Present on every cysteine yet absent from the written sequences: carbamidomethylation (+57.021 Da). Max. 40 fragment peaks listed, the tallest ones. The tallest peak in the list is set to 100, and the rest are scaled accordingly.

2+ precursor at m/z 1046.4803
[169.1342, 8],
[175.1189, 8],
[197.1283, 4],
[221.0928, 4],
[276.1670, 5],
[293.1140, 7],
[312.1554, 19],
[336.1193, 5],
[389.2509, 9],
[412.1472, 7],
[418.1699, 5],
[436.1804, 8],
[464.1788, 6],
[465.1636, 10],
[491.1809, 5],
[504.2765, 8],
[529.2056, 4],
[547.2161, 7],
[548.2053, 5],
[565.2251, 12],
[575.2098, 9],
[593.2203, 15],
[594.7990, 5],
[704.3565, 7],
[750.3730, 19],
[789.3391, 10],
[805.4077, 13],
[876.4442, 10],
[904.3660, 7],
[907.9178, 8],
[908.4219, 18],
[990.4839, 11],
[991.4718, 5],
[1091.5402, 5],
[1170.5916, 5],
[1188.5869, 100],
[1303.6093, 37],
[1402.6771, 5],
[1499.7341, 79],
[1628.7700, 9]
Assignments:
mz,ion
175.1189,y1
276.1670,y2
389.2509,y3
504.2765,y4
704.3565,y6
805.4077,y7
876.4442,y8
990.4839,y9
1091.5402,y10
1188.5869,y11
594.7990,y11(2+)
1303.6093,y12
1402.6771,y13
1499.7341,y14
750.3730,y14(2+)
1628.7700,y15
464.1788,b5
593.2203,b6
789.3391,b8
904.3660,b9
1170.5916,y11-H2O
575.2098,b6-H2O
436.1804,a5
565.2251,a6
169.1342,internal PV-CO
197.1283,internal PV
221.0928,internal GY
293.1140,internal YE
312.1554,internal PVD
336.1193,internal N[Deamidated]GY
465.1636,internal N[Deamidated]GYE
Top hit: GAN[Deamidated]GYEPVDPTNATAEDITR
Match probability: 95%
Modifications: deamidation on N3; Precursor error: +3.2 ppm; Share of listed intensity explained: 88%; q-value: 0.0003; Observed mass: 2090.946 Da; Order not fixed by the main ion series: G1-Y5, A15-E16

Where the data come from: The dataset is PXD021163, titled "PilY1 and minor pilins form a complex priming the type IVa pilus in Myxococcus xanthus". Sample origin: Myxococcus xanthus DK 1622. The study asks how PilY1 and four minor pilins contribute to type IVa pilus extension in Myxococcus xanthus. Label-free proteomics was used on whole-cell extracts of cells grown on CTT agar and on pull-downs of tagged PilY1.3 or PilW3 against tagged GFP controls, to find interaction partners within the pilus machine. Recorded for this sample: strain: DK1622 derivative. The sample was digested using trypsin. MS instrument: Q Exactive.